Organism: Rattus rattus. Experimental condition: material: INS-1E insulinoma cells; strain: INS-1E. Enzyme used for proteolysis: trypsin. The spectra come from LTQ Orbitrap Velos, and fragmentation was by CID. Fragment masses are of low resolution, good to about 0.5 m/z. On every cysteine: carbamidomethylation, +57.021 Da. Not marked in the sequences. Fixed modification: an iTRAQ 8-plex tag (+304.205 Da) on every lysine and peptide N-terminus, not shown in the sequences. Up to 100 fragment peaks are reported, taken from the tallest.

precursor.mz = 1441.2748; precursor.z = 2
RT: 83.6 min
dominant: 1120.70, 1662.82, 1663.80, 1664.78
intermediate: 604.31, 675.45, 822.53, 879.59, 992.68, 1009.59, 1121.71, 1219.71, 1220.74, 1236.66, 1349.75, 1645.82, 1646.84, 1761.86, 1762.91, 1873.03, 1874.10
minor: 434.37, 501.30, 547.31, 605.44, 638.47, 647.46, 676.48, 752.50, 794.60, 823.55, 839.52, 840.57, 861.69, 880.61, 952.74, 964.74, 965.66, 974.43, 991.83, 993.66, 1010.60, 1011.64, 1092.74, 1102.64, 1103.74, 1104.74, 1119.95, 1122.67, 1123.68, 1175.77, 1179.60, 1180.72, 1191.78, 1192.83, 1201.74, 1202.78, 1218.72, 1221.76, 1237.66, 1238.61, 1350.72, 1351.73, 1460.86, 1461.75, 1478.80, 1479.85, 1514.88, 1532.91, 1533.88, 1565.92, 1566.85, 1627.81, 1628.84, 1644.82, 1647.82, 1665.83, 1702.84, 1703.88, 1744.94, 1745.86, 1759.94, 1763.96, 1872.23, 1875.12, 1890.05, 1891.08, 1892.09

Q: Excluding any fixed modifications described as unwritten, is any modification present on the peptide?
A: No, none to report.

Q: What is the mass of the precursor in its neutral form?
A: Mass (neutral) 2880.535 Da, computed as (m/z − 1.00728) × 2.

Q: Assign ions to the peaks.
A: b1 at 434.37, b2 at 547.31, b3 at 604.31, b3 isotope at 605.44, a4 at 647.46, b4 at 675.45, b4 isotope at 676.48, a5 at 794.60, b5 at 822.53, b5 isotope at 823.55, y7 at 839.52, y7 isotope at 840.57, b6 at 879.59, b6 isotope at 880.61, a7 at 964.74, b7 at 992.68, b7 isotope at 993.66, y9 at 1009.59, y9 isotope at 1010.60, a8 at 1092.74, b8-H2O at 1102.64, b8 at 1120.70, b8 isotope at 1121.71, y10 at 1122.67, y10 isotope at 1123.68, y11 at 1179.60, y11 isotope at 1180.72, a9 at 1191.78, b9-H2O at 1201.74, b9 at 1219.71, b9 isotope at 1220.74, y12 at 1236.66, y12 isotope at 1237.66, y13 at 1349.75, y13 isotope at 1350.72, y14 at 1478.80, y14 isotope at 1479.85, b12-H2O at 1514.88, b12 at 1532.91, y15 at 1565.92, y15 isotope at 1566.85, y16-H2O at 1644.82, y16-NH3 or b13 at 1645.82, y16 at 1662.82, y16 isotope at 1663.80, b14 at 1702.84, b14 isotope at 1703.88, y17-NH3 at 1744.94, y17-NH3 isotope at 1745.86, y17 at 1761.86, y17 isotope at 1762.91, b16 at 1873.03, b16 isotope at 1874.10, y18 at 1890.05, y18 isotope at 1891.08

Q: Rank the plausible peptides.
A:
1. ELGAFGLQVPSELGGLGLSNTQYAR (prob. 99%)

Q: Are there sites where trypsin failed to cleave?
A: There are none.

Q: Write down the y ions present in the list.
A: y7, y9, y10, y11, y12, y13, y14, y15, y16, y17 and y18.

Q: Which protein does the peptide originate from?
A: Very long-chain specific acyl-CoA dehydrogenase, mitochondrial (Acadvl, P45953, Rattus norvegicus), residues 138 to 162.

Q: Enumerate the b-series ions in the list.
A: b1, b2, b3, b4, b5, b6, b7, b8, b9, b12, b14 and b16.